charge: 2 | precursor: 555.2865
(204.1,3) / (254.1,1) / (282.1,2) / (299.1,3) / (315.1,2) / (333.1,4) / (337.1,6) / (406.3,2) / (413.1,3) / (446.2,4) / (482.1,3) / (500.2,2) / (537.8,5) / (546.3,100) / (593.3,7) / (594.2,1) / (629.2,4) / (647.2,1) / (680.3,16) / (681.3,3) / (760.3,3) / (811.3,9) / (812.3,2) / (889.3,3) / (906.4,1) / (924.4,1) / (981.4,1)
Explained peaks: 204.1 = y2 | 333.1 = y3 | 446.2 = y4 | 593.3 = y5 | 680.3 = y6 | 811.3 = y7 | 299.1 = b3 | 315.1 = y3-H2O | 282.1 = b3-NH3 | 413.1 = b4-NH3 | 500.2 = b5-NH3 | 647.2 = b6-NH3 | 760.3 = b7-NH3 | 889.3 = b8-NH3 | 546.3 = precursor-H2O^2 | 594.2 = y5 iso1 | 681.3 = y6 iso1 | 812.3 = y7 iso1
Candidate: QGIMSFLEGK
ID confidence: near certain
Elemental formula: C49H80N12O15S | Calculated monoisotopic mass: 1108.5587 Da | Precursor error: -0.2 ppm | Matched intensity: 88%

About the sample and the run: The sample: run type: standard; material: synthetic tryptic peptide pool. Spectra from Orbitrap Fusion ETD, fragmentation method CID. Fragment tolerance: 0.5 m/z. No biological sample was used; the peptides were synthesised.